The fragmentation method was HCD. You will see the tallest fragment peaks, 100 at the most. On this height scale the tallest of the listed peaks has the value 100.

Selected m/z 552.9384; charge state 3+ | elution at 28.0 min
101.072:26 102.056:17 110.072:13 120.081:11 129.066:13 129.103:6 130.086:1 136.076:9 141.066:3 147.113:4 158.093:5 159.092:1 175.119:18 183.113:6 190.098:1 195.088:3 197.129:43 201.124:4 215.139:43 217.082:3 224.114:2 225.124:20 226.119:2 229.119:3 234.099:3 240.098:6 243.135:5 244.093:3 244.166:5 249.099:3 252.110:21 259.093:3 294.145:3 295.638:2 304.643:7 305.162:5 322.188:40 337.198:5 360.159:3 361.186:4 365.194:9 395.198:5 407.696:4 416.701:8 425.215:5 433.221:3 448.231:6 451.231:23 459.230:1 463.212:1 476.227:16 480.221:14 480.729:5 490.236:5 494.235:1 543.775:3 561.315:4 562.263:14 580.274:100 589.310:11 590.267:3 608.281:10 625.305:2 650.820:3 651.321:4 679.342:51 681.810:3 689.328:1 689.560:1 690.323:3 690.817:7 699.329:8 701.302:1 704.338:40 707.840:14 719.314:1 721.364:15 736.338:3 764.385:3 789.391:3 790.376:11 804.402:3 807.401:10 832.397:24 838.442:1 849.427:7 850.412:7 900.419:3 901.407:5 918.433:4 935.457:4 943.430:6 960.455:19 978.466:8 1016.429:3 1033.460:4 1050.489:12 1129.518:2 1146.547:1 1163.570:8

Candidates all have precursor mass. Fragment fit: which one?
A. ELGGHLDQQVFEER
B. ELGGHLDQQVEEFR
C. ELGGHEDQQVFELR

B, peptide ELGGHLDQQVEEFR. A count of matched b and y ions gives 14 for A, 17 for B and 8 for C.

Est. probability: 0.99
Fragment matches: 175.119 -> y1 +R; 322.188 -> y2 +F; 451.231 -> y3 +E; 226.119 -> y3++; 580.274 -> y4 +E; 679.342 -> y5 +V; 807.401 -> y6 +Q; 935.457 -> y7 +Q; 1050.489 -> y8 +D; 1163.570 -> y9 +L; 650.820 -> y10++ +H; 707.840 -> y12++ +GG; 764.385 -> y13++ +L; 243.135 -> b2 +EL; 494.235 -> b5 +GGH; 850.412 -> b8 +LDQ; 978.466 -> b9 +Q; 158.093 -> y1-NH3; 305.162 -> y2-NH3; 433.221 -> y3-H2O; 562.263 -> y4-H2O; 789.391 -> y6-H2O; 790.376 -> y6-NH3; 395.198 -> y6-H2O++; 918.433 -> y7-NH3; 459.230 -> y7-H2O++; 1033.460 -> y8-NH3; 1146.547 -> y9-NH3; 699.329 -> y12-NH3++; 225.124 -> b2-H2O; 476.227 -> b5-H2O; 589.310 -> b6-H2O; 704.338 -> b7-H2O; 832.397 -> b8-H2O; 416.701 -> b8-H2O++; 960.455 -> b9-H2O; 480.729 -> b9-H2O++; 102.056 -> a1; 215.139 -> a2; 195.088 -> int(GH); 201.124 -> int(LD-CO); 229.119 -> int(LD); 244.093 -> int(DQ); 252.110 -> int(GGH); 259.093 -> int(EE); 365.194 -> int(LGGH); 101.072 -> immonium Q; 110.072 -> immonium H; 120.081 -> immonium F; 651.321 -> y10++ iso1